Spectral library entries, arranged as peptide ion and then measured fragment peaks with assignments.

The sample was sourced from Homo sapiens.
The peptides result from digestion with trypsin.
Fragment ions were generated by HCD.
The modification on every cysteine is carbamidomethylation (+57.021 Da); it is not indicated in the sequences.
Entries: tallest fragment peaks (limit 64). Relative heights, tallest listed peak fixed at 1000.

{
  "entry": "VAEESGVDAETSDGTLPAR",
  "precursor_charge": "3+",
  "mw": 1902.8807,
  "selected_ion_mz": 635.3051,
  "data": [[763.341, 1000], [343.209, 876, "y3"], [614.364, 724, "y6"], [175.119, 627, "y1"], [926.407, 583], [136.076, 518], [729.395, 425, "y7"], [133.061, 418], [171.113, 399, "b2"], [344.146, 392], [234.109, 388], [816.424, 382, "y8"], [231.062, 351], [692.306, 347], [102.056, 345, "imm E"], [456.291, 307, "y4"], [917.470, 296, "y9"], [129.103, 266], [143.118, 254, "a2"], [557.340, 250, "y5"], [243.135, 231], [201.088, 230], [918.461, 187], [563.260, 187], [110.072, 180], [215.139, 173], [217.083, 170], [326.182, 167, "y3-NH3"], [316.151, 152], [730.387, 142], [120.081, 139], [241.082, 138], [456.196, 131], [249.161, 130], [573.250, 128, "b6"], [203.067, 127], [231.098, 124], [116.071, 121], [596.353, 121, "y6-H2O"], [173.093, 120], [304.162, 119], [787.347, 117, "b8"], [213.088, 116], [187.072, 113], [300.158, 112, "b3"], [159.092, 112], [147.113, 107], [429.196, 105, "b4"], [356.159, 101], [711.378, 68, "y7-H2O"], [435.205, 68], [201.124, 67], [469.245, 65], [359.157, 65, "int SGVD"], [316.115, 65, "int DAE"], [688.277, 65], [229.119, 64], [259.092, 63], [195.077, 63], [365.151, 62], [156.077, 61], [199.073, 60], [182.081, 59], [286.141, 58, "int VDA"]]
}
Estimated probability: 0.99